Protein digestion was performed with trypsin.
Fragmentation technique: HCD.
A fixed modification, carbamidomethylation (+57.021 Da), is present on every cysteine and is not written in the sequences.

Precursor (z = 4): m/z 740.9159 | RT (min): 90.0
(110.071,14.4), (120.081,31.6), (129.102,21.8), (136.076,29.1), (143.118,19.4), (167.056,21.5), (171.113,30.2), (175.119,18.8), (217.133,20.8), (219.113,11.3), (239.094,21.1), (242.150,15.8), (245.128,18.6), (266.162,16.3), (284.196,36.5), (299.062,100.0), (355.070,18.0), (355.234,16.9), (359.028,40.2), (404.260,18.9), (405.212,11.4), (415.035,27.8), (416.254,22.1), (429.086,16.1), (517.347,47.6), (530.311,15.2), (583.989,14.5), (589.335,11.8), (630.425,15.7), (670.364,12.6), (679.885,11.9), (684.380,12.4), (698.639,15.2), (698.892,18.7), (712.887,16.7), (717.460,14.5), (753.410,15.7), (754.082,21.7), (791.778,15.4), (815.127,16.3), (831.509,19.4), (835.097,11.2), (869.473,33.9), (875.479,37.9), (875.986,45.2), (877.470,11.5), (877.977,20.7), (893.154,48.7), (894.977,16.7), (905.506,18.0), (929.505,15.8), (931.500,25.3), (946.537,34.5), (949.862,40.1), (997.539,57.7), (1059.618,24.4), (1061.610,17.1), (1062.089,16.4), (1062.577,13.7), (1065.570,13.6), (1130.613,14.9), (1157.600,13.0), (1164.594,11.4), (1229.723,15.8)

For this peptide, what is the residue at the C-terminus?
Arginine, i.e. R.

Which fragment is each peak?
110.07 is immonium H, 120.08 is immonium F, 136.08 is immonium Y, 143.12 is a2+, 171.11 is b2+, 175.12 is y1+, 217.13 is int PF-CO, 242.15 is int GIA, 245.13 is int PF, 266.16 is int HK, 284.20 is b3+, 355.23 is b4+, 404.26 is y3+, 405.21 is int GIAY, 416.25 is y7++, 517.35 is y4+, 530.31 is y9++, 583.99 is y15+++, 589.34 is b6+, 630.43 is y5+, 679.89 is y12++, 717.46 is y6+, 753.41 is y13++, 815.13 is y21+++, 831.51 is y7+, 869.47 is y22+++, 875.48 is y15++, 875.99 is y15++ iso1, 893.15 is y23+++, 894.98 is b16++, 929.51 is b25+++, 946.54 is y8+, 949.86 is y25+++, 997.54 is y17++, 1059.62 is y9+, 1065.57 is b19++, 1157.60 is b21-NH3++, 1229.72 is y11+

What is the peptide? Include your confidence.
LGIAYAIHKPFPFFEGLLDNSIITKR (0.99)

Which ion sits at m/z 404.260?
Ion y3+ is the peak at m/z 404.260: the last 3 residues (TKR), charge 1+.

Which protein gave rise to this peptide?
Sp110 nuclear body protein (SP110, Q9HB58), residues 21 to 46.

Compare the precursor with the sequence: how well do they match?
The computed m/z is 740.9154; the error is therefore +0.7 ppm.

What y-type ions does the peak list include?
y1, y3, y4, y5, y6, y7, y8, y9, y11, y12, y13, y15, y17, y21, y22, y23 and y25.